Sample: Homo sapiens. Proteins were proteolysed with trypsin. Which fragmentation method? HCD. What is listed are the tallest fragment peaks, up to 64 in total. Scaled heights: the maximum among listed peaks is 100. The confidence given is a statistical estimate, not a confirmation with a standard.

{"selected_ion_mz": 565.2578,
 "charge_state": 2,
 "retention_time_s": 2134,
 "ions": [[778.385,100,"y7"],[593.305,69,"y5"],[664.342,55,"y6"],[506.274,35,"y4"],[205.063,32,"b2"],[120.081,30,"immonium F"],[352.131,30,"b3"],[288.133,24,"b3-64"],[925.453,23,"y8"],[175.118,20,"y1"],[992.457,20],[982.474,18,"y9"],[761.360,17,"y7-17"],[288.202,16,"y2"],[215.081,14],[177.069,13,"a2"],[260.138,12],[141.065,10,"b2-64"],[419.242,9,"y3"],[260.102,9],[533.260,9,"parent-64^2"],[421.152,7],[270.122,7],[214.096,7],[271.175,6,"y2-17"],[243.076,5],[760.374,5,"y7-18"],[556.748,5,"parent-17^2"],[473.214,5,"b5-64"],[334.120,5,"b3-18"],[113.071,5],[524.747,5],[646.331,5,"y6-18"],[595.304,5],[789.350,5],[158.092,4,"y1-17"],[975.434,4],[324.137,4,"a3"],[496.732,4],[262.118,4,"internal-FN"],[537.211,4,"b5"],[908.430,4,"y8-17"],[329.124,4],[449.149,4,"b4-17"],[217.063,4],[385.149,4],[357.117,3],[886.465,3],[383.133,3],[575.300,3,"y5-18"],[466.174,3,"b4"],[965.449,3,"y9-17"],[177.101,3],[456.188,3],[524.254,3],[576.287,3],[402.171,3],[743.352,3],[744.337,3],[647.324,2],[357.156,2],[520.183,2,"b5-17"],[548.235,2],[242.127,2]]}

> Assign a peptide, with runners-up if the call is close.
M[+15.9949]GFNASSMLR
Reliability: almost certain, 99%

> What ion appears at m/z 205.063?
Peak at m/z 205.063, assigned b2: the first 2 residues (MG), charge 1+.

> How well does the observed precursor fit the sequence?
By calculation the m/z is 565.2601, which means an error of -4.0 ppm.

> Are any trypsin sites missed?
There are none.

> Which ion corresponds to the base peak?
The signal at m/z 778.385 is annotated y7: the last 7 residues (NASSMLR), charge 1+.